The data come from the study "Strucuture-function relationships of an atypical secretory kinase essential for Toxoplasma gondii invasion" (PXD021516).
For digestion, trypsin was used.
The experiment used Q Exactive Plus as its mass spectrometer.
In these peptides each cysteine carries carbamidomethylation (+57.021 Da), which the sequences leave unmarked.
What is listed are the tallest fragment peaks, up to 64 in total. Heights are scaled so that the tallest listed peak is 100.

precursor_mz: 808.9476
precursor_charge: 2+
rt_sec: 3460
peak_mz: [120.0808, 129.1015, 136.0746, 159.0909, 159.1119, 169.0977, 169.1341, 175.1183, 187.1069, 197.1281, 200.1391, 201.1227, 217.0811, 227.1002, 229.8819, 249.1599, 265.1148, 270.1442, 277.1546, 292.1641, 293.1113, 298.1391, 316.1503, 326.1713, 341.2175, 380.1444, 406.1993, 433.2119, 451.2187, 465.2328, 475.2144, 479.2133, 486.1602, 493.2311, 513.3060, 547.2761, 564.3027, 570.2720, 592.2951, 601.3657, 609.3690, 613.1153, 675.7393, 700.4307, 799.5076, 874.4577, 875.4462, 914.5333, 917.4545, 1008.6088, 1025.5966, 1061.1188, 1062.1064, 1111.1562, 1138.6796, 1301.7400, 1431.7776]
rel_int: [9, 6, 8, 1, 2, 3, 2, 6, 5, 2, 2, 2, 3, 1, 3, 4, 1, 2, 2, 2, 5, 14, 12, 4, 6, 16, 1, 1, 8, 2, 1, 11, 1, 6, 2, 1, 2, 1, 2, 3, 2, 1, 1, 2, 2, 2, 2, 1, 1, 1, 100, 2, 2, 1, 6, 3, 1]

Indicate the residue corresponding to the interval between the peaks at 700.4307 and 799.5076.
Measured gap 99.0769 versus residue mass 99.0684: a match to valine (V).

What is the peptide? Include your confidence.
VSEYIPEVVALIER
ID confidence: almost certain, 99%

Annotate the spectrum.
1025.5966 = y9 | 380.1444 = SEY internal | 298.1391 = b3-H2O | 316.1503 = b3 | 479.2133 = b4 | 136.0746 = Imm-Y | 451.2187 = a4 | 493.2311 = SEYI internal | 175.1183 = y1 | 1138.6796 = y10 | 187.1069 = b2 | 293.1113 = EY internal | 326.1713 = PEV internal | 249.1599 = YI-CO internal | 601.3657 = y5 | 217.0811 = SE internal | 169.0977 = b2-H2O | 1301.7400 = y11 | 799.5076 = y7 | 700.4307 = y6 | 513.3060 = y9 2+ | 277.1546 = YI internal | 564.3027 = a5 | 159.1119 = a2 | 592.2951 = b5 | 406.1993 = EYI internal | 917.4545 = b8 | 227.1002 = PE internal

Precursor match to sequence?
Theoretical m/z 808.9483; mass error -0.9 ppm.

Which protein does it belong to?
cysteine--tRNA ligase (TGGT1_299810, S7UGP2), residues 360 to 373.